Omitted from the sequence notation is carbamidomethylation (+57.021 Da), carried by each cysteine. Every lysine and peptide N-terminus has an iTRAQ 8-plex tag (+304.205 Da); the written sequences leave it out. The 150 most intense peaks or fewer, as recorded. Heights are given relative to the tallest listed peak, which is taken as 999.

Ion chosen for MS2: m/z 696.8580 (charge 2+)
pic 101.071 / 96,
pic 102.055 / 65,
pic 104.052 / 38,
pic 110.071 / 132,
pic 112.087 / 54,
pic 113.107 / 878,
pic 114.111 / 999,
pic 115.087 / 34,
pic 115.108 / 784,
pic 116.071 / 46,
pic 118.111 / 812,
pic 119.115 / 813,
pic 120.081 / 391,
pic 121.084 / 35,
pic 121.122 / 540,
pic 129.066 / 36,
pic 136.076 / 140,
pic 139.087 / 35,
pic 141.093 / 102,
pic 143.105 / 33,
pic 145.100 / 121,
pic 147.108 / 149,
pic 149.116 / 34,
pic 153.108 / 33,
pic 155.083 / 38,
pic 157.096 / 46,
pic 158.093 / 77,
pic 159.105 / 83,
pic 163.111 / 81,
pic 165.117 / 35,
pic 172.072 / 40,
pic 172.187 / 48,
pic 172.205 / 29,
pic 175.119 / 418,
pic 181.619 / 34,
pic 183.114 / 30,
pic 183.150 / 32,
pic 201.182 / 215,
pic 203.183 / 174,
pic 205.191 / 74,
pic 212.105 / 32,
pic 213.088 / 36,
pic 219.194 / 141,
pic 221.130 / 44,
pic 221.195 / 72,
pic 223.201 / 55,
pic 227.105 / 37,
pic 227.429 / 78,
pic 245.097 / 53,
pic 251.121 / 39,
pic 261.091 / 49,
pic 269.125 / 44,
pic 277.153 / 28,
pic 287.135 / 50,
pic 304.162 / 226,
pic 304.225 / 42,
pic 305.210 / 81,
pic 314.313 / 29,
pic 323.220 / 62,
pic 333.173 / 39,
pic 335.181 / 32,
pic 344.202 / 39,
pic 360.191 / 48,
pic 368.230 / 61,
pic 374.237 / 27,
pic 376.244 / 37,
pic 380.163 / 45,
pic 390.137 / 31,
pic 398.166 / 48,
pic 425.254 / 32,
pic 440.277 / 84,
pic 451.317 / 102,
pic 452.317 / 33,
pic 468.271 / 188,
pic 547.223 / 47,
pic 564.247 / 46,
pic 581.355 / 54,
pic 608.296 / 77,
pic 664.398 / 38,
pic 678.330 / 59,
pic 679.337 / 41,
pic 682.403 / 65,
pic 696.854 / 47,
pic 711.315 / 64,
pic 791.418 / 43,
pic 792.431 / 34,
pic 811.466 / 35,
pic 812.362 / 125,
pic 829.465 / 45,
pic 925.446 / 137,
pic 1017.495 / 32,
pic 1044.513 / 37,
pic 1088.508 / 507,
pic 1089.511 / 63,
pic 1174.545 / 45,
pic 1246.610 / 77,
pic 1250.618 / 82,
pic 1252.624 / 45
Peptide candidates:
1) YLTFMEER | very strong
PTMs: only the fixed ones | Monoisotopic mass: 1391.7062 Da | Precursor error: -3.4 ppm | Explained intensity: 60% | Bonds covered: 6 of 7 | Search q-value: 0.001 | Precursor neutral mass: 1391.701 Da | Stretches of unproven order: M5-E6
What each peak is:
y1	175.119
y2	304.162
y4	564.247
y5	711.315
y6	812.362
y7	925.446
b1	468.271
b2	581.355
b3	682.403
b4	829.465
y1-NH3	158.093
y2-NH3	287.135
y4-NH3	547.223
y6-NH3(2+)	398.166
b3-H2O	664.398
b4-H2O	811.466
a1	440.277
int TFM	380.163
E immonium	102.055
M immonium	104.052
R-NH3 immonium	112.087
Y immonium	136.076
tag ion	305.210
reporter	113.107
reporter	114.111
reporter	115.108
reporter	118.111
reporter	119.115
reporter	121.122

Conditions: The analysed material came from Capra hircus. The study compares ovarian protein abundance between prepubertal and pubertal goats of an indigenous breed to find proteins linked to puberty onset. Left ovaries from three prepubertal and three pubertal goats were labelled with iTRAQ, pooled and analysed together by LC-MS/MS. Sample conditions: strain: Anhui white goat; material: ovary; itraq mix: prepubertal and pubertal ovaries. The peptides result from digestion with trypsin. For these measurements the instrument was Q Exactive HF.